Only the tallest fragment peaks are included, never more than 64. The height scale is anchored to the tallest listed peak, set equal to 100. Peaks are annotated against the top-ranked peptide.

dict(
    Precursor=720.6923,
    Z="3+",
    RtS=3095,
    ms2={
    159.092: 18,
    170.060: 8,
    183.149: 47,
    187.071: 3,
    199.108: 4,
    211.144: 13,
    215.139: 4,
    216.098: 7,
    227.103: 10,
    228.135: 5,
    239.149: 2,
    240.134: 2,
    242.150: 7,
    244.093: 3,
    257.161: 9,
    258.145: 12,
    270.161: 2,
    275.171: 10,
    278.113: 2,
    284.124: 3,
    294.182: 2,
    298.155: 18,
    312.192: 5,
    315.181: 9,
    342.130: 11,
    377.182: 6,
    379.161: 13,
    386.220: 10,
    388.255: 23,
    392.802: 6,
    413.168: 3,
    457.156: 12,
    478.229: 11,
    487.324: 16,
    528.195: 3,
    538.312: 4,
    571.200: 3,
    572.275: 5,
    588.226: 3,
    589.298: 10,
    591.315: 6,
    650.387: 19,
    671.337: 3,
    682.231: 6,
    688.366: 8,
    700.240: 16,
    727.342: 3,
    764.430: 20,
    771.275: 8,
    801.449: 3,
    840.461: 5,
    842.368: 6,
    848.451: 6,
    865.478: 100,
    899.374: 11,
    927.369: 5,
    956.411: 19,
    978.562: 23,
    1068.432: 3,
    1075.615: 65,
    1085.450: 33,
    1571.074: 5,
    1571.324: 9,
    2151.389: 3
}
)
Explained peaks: 159.092 immonium W; 183.149 int(PI-CO); 187.071 int(GE); 199.108 int(PE-CO); 211.144 int(PI); 215.139 int(IT); 216.098 int(TN); 227.103 int(PE); 242.150 int(LQ); 244.093 int(GGE); 257.161 y2-H2O; 258.145 y2-NH3; 275.171 y2; 278.113 int(NY); 284.124 int(GEP); 294.182 int(PIT-H2O); 298.155 b2-NH3; 312.192 int(PIT); 315.181 b2; 342.130 int(PED); 377.182 int(NYV); 379.161 int(TNY); 386.220 b3; 388.255 y3; 413.168 int(APED); 457.156 int(PEDD); 478.229 int(TNYV); 487.324 y4; 538.312 y9(2+); 571.200 int(PEDDGG); 589.298 int(PITNY); 650.387 y5; 688.366 int(PITNYV); 727.342 b6; 764.430 y6; 842.368 b7; 848.451 y7-NH3; 865.478 y7; 956.411 b9; 978.562 y8; 1068.432 b10-NH3; 1075.615 y9; 1085.450 b10
Best candidate: WKAPEDDGGEPITNYVLQK
Assignment confidence: very strong
Modifications: none | Observed mass: 2159.055 Da | Order not fixed by the main ion series: W1-K2, P4-D6, Q18-K19

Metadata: The biological material was derived from Schistosoma mansoni. Sample conditions: material: esophageal fragment; time: adult, 45 days after mouse infection. Proteins were cut into peptides with trypsin.